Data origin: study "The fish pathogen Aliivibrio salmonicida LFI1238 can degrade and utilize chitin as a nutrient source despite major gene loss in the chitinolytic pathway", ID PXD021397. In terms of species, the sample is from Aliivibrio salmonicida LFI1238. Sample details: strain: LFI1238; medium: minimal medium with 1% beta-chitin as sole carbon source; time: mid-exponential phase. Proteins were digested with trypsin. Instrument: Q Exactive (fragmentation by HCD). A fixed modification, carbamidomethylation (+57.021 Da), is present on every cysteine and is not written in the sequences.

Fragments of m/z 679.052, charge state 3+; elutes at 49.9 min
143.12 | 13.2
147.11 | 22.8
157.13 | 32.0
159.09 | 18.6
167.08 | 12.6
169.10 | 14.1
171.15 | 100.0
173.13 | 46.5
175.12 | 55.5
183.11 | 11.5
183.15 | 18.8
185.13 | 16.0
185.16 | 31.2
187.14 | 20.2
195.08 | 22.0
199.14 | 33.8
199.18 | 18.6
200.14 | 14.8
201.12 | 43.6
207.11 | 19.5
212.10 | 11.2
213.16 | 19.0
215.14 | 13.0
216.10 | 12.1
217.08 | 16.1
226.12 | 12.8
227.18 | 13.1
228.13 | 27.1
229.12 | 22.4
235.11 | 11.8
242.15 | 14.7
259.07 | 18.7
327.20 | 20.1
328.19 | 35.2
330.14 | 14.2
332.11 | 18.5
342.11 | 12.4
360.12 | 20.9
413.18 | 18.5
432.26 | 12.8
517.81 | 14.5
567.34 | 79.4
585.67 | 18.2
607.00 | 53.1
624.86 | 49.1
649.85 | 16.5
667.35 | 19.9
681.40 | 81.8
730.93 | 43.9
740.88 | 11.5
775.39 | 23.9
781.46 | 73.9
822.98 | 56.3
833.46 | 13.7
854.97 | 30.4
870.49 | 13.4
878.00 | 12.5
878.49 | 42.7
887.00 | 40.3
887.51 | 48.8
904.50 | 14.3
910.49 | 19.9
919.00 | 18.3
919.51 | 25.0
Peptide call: VVQM[Oxidation]TVIDVLATGFTLRR
Conf.: high
Formula: C90H155N25O26S; Bond coverage: 9 of 17; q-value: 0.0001; Protein's organism: Aliivibrio salmonicida; Neutral mass: 2034.134 Da
Marked peaks:
171.15  a2
175.12  y1
199.14  b2
327.20  b3
328.19  int(VID)
517.81  y9^2
567.34  y10^2
624.86  y11^2
681.40  y12^2
730.93  y13^2
781.46  y14^2
822.98  y15-64^2
833.46  y7-17
854.97  y15^2
887.00  y16-64^2
887.51  y16-64^2 13C
904.50  y8-17
910.49  y16-17^2
919.00  y16^2
919.51  y16^2 13C